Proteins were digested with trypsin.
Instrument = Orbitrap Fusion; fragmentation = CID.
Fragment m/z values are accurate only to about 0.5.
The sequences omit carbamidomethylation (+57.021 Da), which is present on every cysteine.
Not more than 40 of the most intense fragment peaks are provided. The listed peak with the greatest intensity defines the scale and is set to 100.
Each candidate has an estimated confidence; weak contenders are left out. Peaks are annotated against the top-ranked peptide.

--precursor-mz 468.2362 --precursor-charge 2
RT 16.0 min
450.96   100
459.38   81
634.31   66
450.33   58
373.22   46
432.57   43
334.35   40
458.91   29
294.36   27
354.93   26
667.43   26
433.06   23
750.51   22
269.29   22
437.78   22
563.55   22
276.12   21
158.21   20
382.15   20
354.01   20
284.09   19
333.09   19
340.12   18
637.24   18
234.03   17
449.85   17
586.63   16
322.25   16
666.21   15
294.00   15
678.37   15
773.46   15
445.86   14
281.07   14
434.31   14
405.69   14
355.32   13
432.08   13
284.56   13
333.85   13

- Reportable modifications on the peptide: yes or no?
  Negative.

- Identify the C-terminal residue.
  Arginine (R)

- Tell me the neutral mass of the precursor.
  934.458 Da, the result of (m/z minus 1.00728) times 2.

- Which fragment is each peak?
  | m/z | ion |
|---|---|
| 158.21 | y1-NH3 |
| 284.09 | b3-H2O |
| 355.32 | b4-H2O |
| 373.22 | b4 |
| 432.57 | y7^2 |
| 459.38 | prec-H2O^2 |
| 634.31 | y5 |

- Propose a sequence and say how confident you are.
  ATEAEMKR
Chance of being right: 0.99
Next best: none in contention

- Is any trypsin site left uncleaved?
  1: after K7.